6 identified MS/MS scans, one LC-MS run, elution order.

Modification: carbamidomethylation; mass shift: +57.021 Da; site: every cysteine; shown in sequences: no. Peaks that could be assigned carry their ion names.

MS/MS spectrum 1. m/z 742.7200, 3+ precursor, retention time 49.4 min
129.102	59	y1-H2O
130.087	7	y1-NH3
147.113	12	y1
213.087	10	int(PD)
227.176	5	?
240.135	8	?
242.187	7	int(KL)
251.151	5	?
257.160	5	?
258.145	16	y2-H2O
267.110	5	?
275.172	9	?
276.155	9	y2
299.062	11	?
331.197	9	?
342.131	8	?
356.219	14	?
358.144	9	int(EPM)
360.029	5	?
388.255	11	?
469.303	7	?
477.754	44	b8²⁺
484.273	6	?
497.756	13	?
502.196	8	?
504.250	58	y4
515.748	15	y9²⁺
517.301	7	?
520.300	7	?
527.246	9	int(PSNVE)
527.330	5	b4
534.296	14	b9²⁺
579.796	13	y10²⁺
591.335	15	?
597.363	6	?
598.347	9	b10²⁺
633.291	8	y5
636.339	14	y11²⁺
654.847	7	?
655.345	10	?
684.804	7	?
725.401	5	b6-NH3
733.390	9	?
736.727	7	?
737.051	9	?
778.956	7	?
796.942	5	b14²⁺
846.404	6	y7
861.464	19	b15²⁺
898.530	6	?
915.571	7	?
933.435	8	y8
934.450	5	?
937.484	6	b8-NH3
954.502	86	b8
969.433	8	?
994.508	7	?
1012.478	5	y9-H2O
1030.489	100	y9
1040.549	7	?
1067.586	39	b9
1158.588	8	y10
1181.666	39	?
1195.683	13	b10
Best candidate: RKLETNPDIKPSNVEPMEK picked at isotope +1
Conf.: good
Runners-up: none close
Intensity explained: 68% | Species: Homo sapiens | Precursor neutral mass: 2225.138 Da (M+1 peak) | Order not fixed by the main ion series: R1-E4, T5-D8, N13-V14, P16-M17

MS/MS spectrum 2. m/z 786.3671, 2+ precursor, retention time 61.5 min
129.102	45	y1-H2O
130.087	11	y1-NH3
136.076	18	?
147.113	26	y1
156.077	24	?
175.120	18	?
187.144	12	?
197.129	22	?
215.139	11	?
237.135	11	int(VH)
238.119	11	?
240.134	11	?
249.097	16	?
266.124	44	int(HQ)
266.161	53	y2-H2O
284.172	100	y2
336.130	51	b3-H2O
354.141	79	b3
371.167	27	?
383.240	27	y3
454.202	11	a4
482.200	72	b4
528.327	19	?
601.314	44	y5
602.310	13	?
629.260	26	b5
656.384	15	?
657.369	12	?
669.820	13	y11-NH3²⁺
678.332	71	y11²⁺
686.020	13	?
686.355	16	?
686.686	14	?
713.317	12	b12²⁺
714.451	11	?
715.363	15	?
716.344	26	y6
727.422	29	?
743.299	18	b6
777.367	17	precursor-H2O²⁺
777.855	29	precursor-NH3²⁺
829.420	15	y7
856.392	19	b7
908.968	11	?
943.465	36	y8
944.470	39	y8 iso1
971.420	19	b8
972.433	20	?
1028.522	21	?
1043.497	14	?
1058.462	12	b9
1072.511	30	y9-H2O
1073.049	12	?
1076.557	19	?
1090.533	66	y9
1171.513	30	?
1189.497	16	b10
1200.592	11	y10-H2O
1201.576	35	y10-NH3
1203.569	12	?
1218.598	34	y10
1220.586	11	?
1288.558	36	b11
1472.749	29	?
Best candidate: SEHQFNIDSMVHK
Conf.: firm
Runners-up: none close
Intensity explained: 70% | Species: Homo sapiens | Precursor neutral mass: 1570.720 Da | Order not fixed by the main ion series: S1-E2

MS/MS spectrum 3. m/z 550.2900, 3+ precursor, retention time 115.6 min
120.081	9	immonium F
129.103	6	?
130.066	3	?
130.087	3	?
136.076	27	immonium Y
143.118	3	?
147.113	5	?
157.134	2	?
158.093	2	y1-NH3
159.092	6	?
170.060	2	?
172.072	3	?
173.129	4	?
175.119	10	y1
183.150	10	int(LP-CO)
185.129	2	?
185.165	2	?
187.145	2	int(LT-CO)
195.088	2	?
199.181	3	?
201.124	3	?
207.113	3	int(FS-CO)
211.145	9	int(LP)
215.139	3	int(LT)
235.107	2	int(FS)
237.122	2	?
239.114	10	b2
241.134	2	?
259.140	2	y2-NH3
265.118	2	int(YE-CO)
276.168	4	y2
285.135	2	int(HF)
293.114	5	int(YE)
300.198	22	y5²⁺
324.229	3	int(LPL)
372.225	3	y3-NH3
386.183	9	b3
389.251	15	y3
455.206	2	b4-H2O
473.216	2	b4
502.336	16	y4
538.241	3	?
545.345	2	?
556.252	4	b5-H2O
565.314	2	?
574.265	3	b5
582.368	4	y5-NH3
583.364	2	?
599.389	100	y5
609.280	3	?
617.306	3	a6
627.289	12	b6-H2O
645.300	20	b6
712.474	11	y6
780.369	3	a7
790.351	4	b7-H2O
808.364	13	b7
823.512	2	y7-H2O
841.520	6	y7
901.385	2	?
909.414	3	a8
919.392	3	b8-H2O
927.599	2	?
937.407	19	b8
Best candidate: THFSTAYELPLLTR
Conf.: good
Runners-up: none close
Intensity explained: 85% | Species: Homo sapiens | Precursor neutral mass: 1647.848 Da | Order not fixed by the main ion series: T1-H2

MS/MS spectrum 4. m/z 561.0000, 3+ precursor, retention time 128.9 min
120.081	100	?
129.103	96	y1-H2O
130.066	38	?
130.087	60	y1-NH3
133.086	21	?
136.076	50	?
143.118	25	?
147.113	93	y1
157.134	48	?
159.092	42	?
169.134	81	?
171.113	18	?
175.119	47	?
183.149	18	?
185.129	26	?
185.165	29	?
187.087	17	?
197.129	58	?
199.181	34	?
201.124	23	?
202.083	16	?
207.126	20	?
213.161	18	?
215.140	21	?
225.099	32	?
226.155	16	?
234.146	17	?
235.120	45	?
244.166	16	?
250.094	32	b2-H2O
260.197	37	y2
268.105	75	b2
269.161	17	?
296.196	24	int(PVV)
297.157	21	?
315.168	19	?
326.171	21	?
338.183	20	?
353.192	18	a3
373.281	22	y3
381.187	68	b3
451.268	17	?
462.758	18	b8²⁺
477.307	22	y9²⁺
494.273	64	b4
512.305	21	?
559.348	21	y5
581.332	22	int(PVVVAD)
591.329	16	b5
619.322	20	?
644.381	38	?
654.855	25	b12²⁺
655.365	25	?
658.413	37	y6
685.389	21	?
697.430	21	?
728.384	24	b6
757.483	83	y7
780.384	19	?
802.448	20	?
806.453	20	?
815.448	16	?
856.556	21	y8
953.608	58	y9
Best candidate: [Carbamyl]-SHILPHPVVVADLLK
Conf.: firm
Runners-up: none close
Intensity explained: 44% | Species: Homo sapiens | Precursor neutral mass: 1679.978 Da | Order not fixed by the main ion series: S1-H2, A11-D12

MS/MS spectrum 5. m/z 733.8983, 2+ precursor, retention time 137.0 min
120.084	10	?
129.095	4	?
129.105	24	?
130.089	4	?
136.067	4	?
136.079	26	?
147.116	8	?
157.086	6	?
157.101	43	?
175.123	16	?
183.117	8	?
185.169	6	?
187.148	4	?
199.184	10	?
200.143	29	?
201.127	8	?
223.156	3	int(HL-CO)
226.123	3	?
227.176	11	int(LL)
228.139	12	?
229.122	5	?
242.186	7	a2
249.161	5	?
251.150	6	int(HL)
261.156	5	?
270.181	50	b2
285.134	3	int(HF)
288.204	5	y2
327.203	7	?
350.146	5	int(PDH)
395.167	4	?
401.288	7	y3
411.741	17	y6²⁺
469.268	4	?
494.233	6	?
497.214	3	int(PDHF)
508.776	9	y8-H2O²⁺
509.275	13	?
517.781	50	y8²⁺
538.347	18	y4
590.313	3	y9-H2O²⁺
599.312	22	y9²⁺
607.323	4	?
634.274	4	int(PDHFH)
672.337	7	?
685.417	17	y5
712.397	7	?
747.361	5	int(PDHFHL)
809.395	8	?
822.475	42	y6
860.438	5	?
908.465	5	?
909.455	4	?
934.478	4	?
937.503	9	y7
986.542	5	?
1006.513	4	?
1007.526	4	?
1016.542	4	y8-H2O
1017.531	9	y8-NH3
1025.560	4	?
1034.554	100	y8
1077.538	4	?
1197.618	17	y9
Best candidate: [Carbamyl]-LLYPDHFHLLR
Conf.: firm
Runners-up: none close
Intensity explained: 56% | Species: Homo sapiens | Precursor neutral mass: 1465.782 Da | Order not fixed by the main ion series: L1-L2, L10-R11

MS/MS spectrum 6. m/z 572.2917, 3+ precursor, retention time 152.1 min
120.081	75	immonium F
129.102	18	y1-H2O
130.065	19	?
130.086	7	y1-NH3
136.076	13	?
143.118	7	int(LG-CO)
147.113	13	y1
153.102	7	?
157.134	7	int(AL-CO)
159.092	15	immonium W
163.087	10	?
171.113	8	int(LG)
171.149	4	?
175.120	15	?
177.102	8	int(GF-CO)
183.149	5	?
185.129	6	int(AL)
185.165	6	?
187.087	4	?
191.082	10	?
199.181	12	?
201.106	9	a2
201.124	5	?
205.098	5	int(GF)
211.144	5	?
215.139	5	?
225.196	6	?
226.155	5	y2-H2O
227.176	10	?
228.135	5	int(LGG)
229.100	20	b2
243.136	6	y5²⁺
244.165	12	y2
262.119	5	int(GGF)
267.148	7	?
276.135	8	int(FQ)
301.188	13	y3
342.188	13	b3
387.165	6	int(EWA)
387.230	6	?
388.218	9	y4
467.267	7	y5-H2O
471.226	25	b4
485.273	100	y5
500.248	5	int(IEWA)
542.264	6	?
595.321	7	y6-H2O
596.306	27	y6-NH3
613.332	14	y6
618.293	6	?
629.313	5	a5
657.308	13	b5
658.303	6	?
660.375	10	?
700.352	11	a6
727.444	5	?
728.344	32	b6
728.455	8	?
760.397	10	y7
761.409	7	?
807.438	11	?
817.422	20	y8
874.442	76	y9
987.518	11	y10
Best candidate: PMIEWALGGFQPSGPK
Conf.: firm
Runners-up: none close
Intensity explained: 76% | Species: Homo sapiens | Precursor neutral mass: 1713.853 Da | Order not fixed by the main ion series: P1-M2

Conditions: Species of origin: Homo sapiens. The sample: run type: fraction series; strain: HEK293; material: cells; dose: 250 µg peptide; fraction: 05. The protease used was trypsin. Fragmentation technique: HCD.